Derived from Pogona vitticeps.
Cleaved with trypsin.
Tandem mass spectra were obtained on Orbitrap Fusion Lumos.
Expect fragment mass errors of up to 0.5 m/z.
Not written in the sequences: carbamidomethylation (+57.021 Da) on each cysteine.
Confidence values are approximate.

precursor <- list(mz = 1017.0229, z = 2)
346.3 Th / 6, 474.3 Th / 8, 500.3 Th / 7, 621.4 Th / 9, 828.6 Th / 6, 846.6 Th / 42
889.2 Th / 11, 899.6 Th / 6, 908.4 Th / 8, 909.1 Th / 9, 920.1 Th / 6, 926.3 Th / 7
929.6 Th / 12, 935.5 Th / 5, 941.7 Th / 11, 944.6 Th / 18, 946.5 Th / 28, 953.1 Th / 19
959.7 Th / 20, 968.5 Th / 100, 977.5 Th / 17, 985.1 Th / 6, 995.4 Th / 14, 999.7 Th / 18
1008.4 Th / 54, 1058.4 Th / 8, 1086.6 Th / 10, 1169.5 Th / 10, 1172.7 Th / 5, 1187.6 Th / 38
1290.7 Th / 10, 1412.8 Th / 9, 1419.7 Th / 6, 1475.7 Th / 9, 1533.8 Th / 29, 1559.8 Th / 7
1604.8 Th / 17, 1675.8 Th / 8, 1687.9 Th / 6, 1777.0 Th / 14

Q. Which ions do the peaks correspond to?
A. y3 +QAK (346.3), y4 +K (474.3), y5 +F (621.4), y8 +PGA (846.6), y12 (1290.7), y13 +E (1419.7), y15 +GG (1533.8), y16 +A (1604.8), y17 +A (1675.8), y18 +T (1777.0), y18++ (889.2), y19++ +Q (953.1), b5 (500.3), b11 (1086.6), b12 +T (1187.6), b15 +PGA (1412.8), b16 +F (1559.8), b17 +K (1687.9), b18++ +Q (908.4), y8-H2O (828.6), y9-H2O (929.6), y11-NH3 (1172.7), b12-H2O (1169.5), b18-H2O++ (899.6), prec-H2O++ (1008.4)

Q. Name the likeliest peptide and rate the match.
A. KQTAAGGETNQTPGAFKQAK
Confidence: very high, 99%

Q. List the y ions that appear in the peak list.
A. y3, y4, y5, y8, y12, y13, y15, y16, y17, y18 and y19.

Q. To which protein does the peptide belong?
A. Microtubule-associated protein (MAP2, A0A6J0SJ26), residues 1627 to 1646.

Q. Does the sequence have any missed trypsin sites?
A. Missed sites: 2, after K1 and K17.

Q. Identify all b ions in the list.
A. b5, b11, b12, b15, b16, b17 and b18.